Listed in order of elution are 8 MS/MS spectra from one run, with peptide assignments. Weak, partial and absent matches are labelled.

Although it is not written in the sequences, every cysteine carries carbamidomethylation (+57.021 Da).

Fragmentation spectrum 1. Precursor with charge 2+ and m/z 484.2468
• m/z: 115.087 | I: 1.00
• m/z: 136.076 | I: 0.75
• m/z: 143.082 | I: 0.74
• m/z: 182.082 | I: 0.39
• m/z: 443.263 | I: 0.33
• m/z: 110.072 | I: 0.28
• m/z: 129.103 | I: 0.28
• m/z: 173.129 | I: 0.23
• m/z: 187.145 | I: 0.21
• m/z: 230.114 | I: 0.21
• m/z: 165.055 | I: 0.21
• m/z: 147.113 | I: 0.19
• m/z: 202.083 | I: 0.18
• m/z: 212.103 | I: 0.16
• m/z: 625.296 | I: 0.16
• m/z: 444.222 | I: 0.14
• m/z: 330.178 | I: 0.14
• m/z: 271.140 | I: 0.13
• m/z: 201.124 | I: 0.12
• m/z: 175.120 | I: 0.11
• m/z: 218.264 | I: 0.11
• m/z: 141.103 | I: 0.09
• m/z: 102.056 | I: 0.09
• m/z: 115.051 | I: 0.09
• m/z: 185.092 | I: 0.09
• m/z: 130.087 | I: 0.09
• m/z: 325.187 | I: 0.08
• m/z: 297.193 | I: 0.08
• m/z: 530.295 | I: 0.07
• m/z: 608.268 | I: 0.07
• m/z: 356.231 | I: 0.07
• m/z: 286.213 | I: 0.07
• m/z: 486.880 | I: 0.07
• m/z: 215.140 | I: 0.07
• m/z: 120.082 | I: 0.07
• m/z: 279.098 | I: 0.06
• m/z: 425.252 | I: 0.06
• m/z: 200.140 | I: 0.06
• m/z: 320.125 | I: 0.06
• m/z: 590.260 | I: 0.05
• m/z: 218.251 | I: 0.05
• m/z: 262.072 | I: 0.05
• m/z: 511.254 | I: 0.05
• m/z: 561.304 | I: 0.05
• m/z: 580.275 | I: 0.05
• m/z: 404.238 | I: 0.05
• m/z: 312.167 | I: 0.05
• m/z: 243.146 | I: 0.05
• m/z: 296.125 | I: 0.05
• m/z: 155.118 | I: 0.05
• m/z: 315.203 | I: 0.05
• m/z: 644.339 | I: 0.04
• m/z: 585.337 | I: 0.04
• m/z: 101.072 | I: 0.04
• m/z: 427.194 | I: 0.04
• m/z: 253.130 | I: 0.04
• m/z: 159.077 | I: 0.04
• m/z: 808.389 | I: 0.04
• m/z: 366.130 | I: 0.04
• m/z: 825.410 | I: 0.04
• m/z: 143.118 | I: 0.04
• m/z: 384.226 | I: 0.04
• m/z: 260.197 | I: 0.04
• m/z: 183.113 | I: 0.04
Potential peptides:
- AASLK[+114.0429]SNY [almost certain, 99%]
Theoretical neutral mass: 966.4771 Da; Organism: Homo sapiens
Marked peaks: 115.087 = a2, 136.076 = imm Y, 143.082 = b2, 159.077 = internal AS, 173.129 = internal SL-CO, 182.082 = y1, 183.113 = internal SL-H2O, 201.124 = internal SL, 202.083 = internal SN, 212.103 = b3-H2O, 230.114 = b3, 279.098 = y2-NH3, 296.125 = y2, 312.167 = internal K[+114.0429]S-H2O, 325.187 = b4-H2O, 330.178 = internal K[+114.0429]S, 356.231 = internal LK[+114.0429], 366.130 = y3-NH3, 425.252 = internal SLK[+114.0429]-H2O, 443.263 = internal SLK[+114.0429], 444.222 = internal K[+114.0429]SN, 530.295 = internal SLK[+114.0429]S, 585.337 = b5, 608.268 = y4-NH3, 625.296 = y4, 808.389 = y6-NH3, 825.410 = y6

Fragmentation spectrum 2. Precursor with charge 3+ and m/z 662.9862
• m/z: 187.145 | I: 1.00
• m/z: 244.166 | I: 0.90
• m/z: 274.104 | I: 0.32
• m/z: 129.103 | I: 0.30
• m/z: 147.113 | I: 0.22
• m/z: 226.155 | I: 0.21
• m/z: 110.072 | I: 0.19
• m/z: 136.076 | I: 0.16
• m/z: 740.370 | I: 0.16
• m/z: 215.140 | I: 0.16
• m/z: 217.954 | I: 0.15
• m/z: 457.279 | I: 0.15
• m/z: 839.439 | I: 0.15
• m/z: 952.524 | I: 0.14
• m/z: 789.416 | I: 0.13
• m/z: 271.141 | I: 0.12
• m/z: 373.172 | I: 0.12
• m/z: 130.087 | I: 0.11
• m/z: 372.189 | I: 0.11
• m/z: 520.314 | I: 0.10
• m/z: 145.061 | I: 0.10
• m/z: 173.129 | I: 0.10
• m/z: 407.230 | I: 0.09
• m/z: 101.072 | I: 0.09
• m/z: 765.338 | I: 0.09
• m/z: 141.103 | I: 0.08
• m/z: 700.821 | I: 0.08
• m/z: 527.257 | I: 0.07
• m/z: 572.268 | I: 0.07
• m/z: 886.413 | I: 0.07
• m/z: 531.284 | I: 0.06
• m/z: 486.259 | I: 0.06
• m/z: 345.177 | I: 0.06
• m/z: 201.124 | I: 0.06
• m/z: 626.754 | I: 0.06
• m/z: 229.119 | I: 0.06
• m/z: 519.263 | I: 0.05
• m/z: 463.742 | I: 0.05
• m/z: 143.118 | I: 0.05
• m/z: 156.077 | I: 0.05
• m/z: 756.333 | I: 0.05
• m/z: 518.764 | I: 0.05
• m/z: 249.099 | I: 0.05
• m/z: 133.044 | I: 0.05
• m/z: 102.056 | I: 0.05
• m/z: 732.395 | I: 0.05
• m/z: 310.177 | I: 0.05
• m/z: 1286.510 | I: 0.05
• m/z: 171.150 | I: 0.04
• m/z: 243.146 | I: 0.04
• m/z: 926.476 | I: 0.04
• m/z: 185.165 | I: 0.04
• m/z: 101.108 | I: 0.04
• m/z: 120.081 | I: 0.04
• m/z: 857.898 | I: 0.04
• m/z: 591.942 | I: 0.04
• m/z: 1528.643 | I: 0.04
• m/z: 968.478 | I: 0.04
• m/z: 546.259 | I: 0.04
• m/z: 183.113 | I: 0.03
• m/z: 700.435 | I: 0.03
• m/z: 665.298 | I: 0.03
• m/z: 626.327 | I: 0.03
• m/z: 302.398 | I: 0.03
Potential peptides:
- TLK[+114.0429]EACDQHGPDLYPK with an M+1 precursor [almost certain, 99%]
Theoretical neutral mass: 1984.9313 Da; Organism: Homo sapiens
Marked peaks: 101.072 = imm Q, 101.108 = imm K, 102.056 = imm E, 110.072 = imm H, 129.103 = y1-H2O, 130.087 = y1-NH3, 133.044 = imm C(cam), 136.076 = imm Y, 147.113 = y1, 187.145 = a2, 201.124 = internal DL-CO, 215.140 = b2, 226.155 = y2-H2O, 229.119 = internal DL, 244.166 = y2, 372.189 = internal K[+114.0429]E, 407.230 = y3, 457.279 = b3, 463.742 = y8++, 518.764 = y9-H2O++, 519.263 = y9-NH3++, 520.314 = y4, 665.298 = y11++, 700.821 = y12++, 732.395 = y6, 756.333 = y13-H2O++, 765.338 = y13++, 789.416 = y7, 886.413 = y14++, 926.476 = y8

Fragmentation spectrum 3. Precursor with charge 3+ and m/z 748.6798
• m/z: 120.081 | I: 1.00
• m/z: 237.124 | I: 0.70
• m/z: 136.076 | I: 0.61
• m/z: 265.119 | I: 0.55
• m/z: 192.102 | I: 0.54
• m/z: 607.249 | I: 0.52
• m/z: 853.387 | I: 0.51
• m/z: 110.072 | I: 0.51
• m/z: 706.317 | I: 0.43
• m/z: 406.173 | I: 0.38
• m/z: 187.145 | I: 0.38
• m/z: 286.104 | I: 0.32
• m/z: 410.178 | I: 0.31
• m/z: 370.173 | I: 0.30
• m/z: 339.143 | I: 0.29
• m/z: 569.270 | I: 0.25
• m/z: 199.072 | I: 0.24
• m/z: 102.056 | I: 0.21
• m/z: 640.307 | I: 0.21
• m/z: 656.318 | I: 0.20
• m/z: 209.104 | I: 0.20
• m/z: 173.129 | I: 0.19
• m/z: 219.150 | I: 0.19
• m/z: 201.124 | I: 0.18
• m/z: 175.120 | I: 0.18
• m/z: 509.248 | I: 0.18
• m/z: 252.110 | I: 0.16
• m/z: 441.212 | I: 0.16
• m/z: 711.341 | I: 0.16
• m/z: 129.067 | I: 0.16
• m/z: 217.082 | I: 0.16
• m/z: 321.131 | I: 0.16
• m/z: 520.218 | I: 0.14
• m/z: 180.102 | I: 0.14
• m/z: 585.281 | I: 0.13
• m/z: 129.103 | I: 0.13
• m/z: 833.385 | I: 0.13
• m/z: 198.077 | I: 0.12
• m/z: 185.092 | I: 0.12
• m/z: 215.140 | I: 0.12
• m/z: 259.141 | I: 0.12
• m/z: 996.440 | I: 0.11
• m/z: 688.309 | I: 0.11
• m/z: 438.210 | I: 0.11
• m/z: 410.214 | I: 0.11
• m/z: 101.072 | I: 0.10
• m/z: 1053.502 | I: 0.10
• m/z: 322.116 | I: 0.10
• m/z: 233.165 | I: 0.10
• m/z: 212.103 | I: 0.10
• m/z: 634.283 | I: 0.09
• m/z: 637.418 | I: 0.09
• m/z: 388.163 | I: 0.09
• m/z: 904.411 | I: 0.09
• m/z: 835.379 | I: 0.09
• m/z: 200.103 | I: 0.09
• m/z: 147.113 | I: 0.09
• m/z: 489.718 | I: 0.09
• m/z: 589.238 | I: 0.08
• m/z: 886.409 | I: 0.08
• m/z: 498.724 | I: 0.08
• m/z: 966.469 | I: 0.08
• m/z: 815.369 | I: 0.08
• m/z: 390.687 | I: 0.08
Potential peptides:
- YTPSGQAGAAASESLFVSNH[+15.9949]AY [more likely than not, 65%]
Marked peaks: 101.072 = imm Q, 102.056 = imm E, 110.072 = imm H, 120.081 = imm F, 129.067 = internal AG, 136.076 = imm Y, 173.129 = internal SL-CO, 185.092 = internal PS, 199.072 = internal SE-H2O, 200.103 = internal QA, 201.124 = internal SL, 217.082 = internal SE, 237.124 = a2, 265.119 = b2, 339.143 = internal NH[+15.9949]A, 370.173 = internal PSGQ, 388.163 = y3-H2O, 406.173 = y3, 441.212 = internal PSGQA, 520.218 = y4, 589.238 = y5-H2O, 607.249 = y5, 634.283 = b6, 688.309 = y6-H2O, 706.317 = y6, 815.369 = b9-H2O, 833.385 = b9, 835.379 = y7-H2O, 853.387 = y7, 886.409 = b10-H2O, 904.411 = b10, 966.469 = y8, 1053.502 = y9

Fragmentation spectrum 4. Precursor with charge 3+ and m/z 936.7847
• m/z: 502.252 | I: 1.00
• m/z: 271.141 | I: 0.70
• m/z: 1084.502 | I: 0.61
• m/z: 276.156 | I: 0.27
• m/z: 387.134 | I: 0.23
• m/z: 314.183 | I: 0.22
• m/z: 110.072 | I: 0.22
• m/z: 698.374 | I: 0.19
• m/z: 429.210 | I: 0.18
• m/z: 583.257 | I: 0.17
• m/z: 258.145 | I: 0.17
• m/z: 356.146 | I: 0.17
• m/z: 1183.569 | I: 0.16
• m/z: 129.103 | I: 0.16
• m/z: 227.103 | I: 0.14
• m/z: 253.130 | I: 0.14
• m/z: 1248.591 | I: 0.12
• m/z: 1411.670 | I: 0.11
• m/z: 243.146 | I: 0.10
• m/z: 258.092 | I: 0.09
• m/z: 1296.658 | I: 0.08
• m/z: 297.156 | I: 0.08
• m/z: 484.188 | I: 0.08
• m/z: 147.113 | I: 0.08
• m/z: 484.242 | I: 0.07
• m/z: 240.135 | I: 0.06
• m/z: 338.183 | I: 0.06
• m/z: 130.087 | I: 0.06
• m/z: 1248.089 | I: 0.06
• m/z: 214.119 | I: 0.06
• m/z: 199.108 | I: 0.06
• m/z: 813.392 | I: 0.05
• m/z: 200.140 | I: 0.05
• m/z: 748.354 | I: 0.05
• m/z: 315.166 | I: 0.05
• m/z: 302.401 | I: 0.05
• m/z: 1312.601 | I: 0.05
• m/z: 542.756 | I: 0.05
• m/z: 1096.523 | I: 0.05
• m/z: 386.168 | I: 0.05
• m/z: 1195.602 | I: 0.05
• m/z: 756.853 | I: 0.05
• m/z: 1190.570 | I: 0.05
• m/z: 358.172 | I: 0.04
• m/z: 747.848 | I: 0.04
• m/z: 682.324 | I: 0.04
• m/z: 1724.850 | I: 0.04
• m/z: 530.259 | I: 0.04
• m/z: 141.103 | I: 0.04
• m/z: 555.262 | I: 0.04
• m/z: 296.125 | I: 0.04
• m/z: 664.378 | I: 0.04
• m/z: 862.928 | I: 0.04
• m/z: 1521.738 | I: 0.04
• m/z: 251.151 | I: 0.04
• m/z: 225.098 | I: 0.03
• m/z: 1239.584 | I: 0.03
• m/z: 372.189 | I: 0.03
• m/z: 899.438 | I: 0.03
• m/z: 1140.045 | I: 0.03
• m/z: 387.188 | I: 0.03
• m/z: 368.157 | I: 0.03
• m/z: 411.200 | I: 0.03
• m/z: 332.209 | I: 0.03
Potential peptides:
- AK[+114.0429]DTSSEEVNLSHIVPCEPVPEEK [highly likely, 90%]
Theoretical neutral mass: 2807.3284 Da; Organism: Homo sapiens
Marked peaks: 110.072 = imm H, 129.103 = y1-H2O, 130.087 = y1-NH3, 147.113 = y1, 199.108 = internal EP-CO, 214.119 = internal VN, 225.098 = internal SH, 227.103 = internal EP, 251.151 = internal HI, 258.092 = internal PC, 258.145 = y2-H2O, 276.156 = y2, 297.156 = b2-NH3, 314.183 = b2, 315.166 = internal NLS, 338.183 = internal LSH, 356.146 = internal PEE, 358.172 = internal K[+114.0429]D, 387.134 = internal PCE, 387.188 = y3-H2O, 411.200 = b3-H2O, 429.210 = b3, 484.188 = internal PCEP, 484.242 = y4-H2O, 502.252 = y4, 530.259 = b4, 542.756 = y9++, 583.257 = internal PCEPV, 698.374 = y6, 747.848 = b13-H2O++, 748.354 = b13-H2O++ isotope, 756.853 = b13++, 813.392 = b14++, 862.928 = b15++, 1084.502 = y9, 1140.045 = y20++, 1183.569 = y10, 1190.570 = y21++, 1239.584 = y22-NH3++, 1248.089 = y22++, 1248.591 = y22++ isotope, 1296.658 = y11, 1724.850 = b15

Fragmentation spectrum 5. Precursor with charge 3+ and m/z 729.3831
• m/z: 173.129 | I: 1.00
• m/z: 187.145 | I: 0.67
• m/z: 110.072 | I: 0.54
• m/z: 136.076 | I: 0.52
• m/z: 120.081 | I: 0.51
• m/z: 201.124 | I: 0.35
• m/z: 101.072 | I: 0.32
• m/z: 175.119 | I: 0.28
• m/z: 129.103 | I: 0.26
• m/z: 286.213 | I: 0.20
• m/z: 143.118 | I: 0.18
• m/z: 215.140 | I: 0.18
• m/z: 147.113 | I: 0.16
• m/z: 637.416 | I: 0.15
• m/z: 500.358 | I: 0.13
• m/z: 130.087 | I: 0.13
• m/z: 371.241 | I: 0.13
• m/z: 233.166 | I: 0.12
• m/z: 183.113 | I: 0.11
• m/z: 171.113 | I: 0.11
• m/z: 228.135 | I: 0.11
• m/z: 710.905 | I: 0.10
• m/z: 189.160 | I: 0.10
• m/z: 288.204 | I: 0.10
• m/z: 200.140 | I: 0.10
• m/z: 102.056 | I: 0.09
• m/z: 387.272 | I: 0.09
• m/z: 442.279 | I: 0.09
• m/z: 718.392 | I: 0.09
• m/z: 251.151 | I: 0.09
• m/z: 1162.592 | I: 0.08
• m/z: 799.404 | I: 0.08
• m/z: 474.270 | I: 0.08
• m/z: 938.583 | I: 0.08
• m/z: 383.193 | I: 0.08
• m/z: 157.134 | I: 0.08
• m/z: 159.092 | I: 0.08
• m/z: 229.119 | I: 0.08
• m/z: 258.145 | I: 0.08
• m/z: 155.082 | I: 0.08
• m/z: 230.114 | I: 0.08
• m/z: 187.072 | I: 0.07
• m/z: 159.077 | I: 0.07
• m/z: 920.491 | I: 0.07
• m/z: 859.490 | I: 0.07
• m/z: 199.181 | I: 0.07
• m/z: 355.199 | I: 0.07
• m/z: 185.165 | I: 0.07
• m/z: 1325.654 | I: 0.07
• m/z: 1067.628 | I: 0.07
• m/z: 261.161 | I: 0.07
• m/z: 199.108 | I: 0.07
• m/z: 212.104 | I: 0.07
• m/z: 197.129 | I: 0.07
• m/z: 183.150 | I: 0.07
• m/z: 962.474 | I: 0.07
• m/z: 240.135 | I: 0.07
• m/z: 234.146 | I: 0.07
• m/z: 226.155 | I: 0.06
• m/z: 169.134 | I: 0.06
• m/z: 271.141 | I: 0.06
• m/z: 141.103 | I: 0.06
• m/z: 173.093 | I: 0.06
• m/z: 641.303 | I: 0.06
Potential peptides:
- TVQTAVFLYSLYK[+114.0429]EGHSK with an M+1 precursor [highly likely, 85%]
Theoretical neutral mass: 2184.1215 Da; Organism: Homo sapiens
Marked peaks: 101.072 = imm Q, 102.056 = imm E, 110.072 = imm H, 120.081 = imm F, 129.103 = y1-H2O, 130.087 = y1-NH3, 136.076 = imm Y, 147.113 = y1, 173.129 = a2, 183.113 = b2-H2O, 201.124 = b2, 234.146 = y2, 799.404 = y6, 962.474 = y7, 1162.592 = y9, 1325.654 = y10

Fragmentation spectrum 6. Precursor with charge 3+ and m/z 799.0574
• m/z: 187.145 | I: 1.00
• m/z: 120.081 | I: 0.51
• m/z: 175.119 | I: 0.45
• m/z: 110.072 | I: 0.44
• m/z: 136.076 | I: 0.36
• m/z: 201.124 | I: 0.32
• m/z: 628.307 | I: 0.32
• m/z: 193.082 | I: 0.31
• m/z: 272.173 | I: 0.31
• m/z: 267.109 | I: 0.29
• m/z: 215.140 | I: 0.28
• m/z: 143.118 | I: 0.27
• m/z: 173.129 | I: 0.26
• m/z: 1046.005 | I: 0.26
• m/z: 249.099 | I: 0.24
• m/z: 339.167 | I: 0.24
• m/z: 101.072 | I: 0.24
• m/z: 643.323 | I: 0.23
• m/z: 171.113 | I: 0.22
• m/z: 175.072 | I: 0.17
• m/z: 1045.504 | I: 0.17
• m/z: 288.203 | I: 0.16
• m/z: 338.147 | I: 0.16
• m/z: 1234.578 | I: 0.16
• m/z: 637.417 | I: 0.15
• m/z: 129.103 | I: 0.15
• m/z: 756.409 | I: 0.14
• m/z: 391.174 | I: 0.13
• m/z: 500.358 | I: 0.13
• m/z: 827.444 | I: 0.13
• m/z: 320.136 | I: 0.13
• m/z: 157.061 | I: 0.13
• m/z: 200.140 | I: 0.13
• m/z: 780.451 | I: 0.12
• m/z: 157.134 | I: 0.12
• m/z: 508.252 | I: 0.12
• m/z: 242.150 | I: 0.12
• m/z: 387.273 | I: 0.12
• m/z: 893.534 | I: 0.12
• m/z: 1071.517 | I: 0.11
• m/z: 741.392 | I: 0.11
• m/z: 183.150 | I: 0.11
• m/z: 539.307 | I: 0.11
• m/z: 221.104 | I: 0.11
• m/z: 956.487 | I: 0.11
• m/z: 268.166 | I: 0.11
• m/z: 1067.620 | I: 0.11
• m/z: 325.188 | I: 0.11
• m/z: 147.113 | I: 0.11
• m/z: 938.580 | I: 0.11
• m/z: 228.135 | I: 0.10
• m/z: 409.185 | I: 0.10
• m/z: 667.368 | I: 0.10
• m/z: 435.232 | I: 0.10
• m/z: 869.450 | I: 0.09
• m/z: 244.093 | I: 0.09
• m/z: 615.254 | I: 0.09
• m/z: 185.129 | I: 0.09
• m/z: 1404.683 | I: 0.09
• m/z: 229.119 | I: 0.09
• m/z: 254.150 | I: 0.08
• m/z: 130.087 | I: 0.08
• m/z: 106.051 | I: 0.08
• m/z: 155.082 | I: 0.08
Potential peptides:
- RQVEDLQATFSSIHSFQDLSS [more likely than not, 80%]
Marked peaks: 101.072 = imm Q, 106.051 = y1, 110.072 = imm H, 120.081 = imm F, 175.072 = y2-H2O, 193.082 = y2, 435.232 = b7++, 508.252 = y9-H2O++, 628.307 = b5, 741.392 = b6, 869.450 = b7, 1045.504 = b18++, 1046.005 = b18++ isotope

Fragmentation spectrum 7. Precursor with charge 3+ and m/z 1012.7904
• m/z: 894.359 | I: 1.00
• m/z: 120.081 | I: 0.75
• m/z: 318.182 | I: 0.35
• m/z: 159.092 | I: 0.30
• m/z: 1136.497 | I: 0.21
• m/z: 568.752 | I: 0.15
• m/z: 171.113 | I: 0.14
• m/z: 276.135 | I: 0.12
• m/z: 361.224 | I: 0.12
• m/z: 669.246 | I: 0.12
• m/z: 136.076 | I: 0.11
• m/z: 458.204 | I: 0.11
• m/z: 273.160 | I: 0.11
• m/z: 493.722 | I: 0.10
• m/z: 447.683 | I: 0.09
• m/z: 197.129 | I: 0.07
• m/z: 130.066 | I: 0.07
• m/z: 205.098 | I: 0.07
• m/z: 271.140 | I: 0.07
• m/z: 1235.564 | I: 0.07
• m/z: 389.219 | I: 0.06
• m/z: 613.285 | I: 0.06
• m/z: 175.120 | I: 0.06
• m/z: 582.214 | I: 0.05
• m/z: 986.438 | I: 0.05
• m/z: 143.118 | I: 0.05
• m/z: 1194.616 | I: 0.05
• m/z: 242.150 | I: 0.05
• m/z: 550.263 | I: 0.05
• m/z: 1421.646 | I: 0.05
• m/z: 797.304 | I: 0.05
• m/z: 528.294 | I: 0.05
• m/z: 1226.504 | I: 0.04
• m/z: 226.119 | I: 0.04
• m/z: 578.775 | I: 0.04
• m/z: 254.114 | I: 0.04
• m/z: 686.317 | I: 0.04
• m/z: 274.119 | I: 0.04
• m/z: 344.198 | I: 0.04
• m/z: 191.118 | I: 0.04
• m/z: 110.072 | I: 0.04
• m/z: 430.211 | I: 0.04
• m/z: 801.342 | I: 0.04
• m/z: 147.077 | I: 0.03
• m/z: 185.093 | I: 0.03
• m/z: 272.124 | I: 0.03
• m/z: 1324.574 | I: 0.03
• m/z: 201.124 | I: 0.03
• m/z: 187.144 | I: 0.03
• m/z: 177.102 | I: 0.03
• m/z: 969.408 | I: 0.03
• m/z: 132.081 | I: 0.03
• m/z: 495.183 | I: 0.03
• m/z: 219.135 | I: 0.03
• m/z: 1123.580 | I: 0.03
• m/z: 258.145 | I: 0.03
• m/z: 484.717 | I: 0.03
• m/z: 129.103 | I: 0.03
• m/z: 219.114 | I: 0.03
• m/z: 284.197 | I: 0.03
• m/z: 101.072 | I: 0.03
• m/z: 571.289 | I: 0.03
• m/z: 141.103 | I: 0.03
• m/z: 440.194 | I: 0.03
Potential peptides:
- IGFAPSSWIDDYFDWVK[+114.0429]PQSSCCR with an M+1 precursor [almost certain, 99%]
Theoretical neutral mass: 3034.3378 Da; Organism: Homo sapiens
Marked peaks: 101.072 = imm Q, 120.081 = imm F, 136.076 = imm Y, 143.118 = a2, 159.092 = imm W, 171.113 = b2, 175.120 = y1, 177.102 = internal GF-CO, 185.093 = internal PS, 191.118 = internal FA-CO, 205.098 = internal GF, 219.114 = internal FA, 226.119 = internal PQ, 254.114 = internal PSS-H2O, 272.124 = internal PSS, 274.119 = internal SW, 276.135 = internal GFA, 318.182 = b3, 361.224 = a4, 389.219 = b4, 447.683 = y7++, 458.204 = internal PSSW, 495.183 = y3, 528.294 = internal WVK[+114.0429], 568.752 = y8++, 571.289 = internal PSSWI, 582.214 = y4, 669.246 = y5, 686.317 = internal PSSWID, 797.304 = y6, 894.359 = y7, 1136.497 = y8, 1235.564 = y9, 1421.646 = y10

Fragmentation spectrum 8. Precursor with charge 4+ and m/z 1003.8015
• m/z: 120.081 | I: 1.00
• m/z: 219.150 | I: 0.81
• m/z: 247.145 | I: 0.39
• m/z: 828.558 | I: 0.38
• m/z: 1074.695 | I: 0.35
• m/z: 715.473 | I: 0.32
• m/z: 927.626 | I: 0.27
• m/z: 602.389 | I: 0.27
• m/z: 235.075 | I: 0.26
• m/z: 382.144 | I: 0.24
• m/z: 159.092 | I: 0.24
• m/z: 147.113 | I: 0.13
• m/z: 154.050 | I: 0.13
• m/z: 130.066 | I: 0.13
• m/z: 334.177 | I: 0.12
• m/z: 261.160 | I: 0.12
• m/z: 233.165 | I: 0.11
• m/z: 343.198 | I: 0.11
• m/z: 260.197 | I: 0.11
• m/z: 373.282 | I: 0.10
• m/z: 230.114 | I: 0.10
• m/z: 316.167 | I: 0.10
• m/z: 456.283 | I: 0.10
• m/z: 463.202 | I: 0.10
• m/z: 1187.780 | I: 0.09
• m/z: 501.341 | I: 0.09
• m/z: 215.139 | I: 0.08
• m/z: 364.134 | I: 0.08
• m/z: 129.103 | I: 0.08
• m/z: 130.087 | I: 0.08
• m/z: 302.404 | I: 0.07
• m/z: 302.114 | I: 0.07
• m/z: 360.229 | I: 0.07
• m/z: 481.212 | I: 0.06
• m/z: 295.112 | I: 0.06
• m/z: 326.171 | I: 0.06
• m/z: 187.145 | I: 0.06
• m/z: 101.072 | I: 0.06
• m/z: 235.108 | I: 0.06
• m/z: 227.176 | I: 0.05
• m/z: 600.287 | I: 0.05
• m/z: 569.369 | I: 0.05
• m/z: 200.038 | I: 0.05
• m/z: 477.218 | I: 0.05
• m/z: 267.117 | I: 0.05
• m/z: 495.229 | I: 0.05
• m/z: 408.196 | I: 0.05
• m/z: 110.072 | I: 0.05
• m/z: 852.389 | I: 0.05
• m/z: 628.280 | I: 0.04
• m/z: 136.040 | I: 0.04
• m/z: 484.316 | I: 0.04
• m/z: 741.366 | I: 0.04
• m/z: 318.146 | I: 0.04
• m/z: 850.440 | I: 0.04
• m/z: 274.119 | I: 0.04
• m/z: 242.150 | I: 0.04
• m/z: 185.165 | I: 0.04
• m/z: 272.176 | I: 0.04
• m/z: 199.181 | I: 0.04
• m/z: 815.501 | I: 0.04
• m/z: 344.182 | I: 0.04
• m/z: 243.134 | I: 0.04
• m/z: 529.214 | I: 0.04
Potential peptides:
- VFSM[+15.9949]FLETLVDFIIIHKDDLQDWLFVLLTQLLK with an M+3 precursor [more likely than not, 70%]
- VFSM[+15.9949]FLETLVDFIIIHKDDLQ[+0.9840]DWLFVLLTQLLK with an M+2 precursor [less likely, 20%]
Organism: Homo sapiens
Marked peaks (first sequence): 101.072 = imm Q, 110.072 = imm H, 120.081 = imm F, 129.103 = y1-H2O, 130.087 = y1-NH3, 147.113 = y1, 159.092 = imm W, 187.145 = y3++, 199.181 = internal II-CO, 215.139 = internal TL, 219.150 = a2, 227.176 = internal II, 230.114 = internal TQ, 233.165 = internal FL-CO, 235.075 = internal SM[+15.9949], 235.108 = internal FS, 242.150 = internal LQ, 243.134 = internal LE, 247.145 = b2, 260.197 = y2, 261.160 = internal FL, 267.117 = internal M[+15.9949]F-CO, 274.119 = internal DW-CO, 295.112 = internal M[+15.9949]F, 302.114 = internal DW, 316.167 = b3-H2O, 326.171 = internal LET-H2O, 334.177 = b3, 343.198 = internal LTQ, 344.182 = internal LET, 360.229 = internal LFV, 364.134 = internal FSM[+15.9949]-H2O, 373.282 = y3, 382.144 = internal FSM[+15.9949], 408.196 = internal M[+15.9949]FL, 456.283 = internal LLTQ, 463.202 = b4-H2O, 481.212 = b4, 484.316 = y4-NH3, 495.229 = internal SM[+15.9949]FL, 501.341 = y4, 529.214 = internal FSM[+15.9949]F, 600.287 = a5, 602.389 = y5, 628.280 = b5, 715.473 = y6, 741.366 = b6, 828.558 = y7, 927.626 = y8, 1074.695 = y9, 1187.780 = y10

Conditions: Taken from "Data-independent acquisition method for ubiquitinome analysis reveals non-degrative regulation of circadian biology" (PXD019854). Sample source (organism): Homo sapiens. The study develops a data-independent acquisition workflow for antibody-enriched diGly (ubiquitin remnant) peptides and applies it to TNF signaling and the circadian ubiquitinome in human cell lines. The sample: strain: U2OS; material: cells; treatment: MG132 (proteasome inhibitor); dose: 10 µM; time: 4 h; medium: DMEM with 10% fetal bovine serum; extract: diGly (K-ε-GG) antibody enrichment; fraction: pool P2. The digest was prepared with trypsin. Mass spectrometer: Q Exactive. Fragmentation method: HCD.